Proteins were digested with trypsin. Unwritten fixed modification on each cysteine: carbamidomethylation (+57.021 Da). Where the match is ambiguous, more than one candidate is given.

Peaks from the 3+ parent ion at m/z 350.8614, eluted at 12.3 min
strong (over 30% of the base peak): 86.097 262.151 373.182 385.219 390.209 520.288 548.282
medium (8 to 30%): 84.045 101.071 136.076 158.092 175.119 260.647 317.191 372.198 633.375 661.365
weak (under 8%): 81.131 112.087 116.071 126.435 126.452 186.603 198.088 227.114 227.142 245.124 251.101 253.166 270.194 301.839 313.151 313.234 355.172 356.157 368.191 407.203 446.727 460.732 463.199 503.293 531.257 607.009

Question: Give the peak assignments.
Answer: 175.119 y1; 262.151 y2; 390.209 y3; 503.293 y4; 270.194 b2; 385.219 b3; 548.282 b4; 661.365 b5; 158.092 y1-NH3; 245.124 y2-NH3; 372.198 y3-H2O; 373.182 y3-NH3; 186.603 y3-H2O++; 460.732 y7-NH3++; 253.166 b2-NH3; 368.191 b3-NH3; 531.257 b4-NH3; 520.288 a4; 633.375 a5; 84.045 immonium Q-NH3; 86.097 immonium L/I; 101.071 immonium Q; 112.087 immonium R-NH3; 136.076 immonium Y

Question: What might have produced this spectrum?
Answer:
* IRDYLQSR - almost certain, 99%

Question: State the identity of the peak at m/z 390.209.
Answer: m/z 390.209 is labelled y3, which refers to the last 3 residues (QSR), charge 1+.

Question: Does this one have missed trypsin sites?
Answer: The peptide has 1, after R2.

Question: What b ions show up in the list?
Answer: b2, b3, b4 and b5.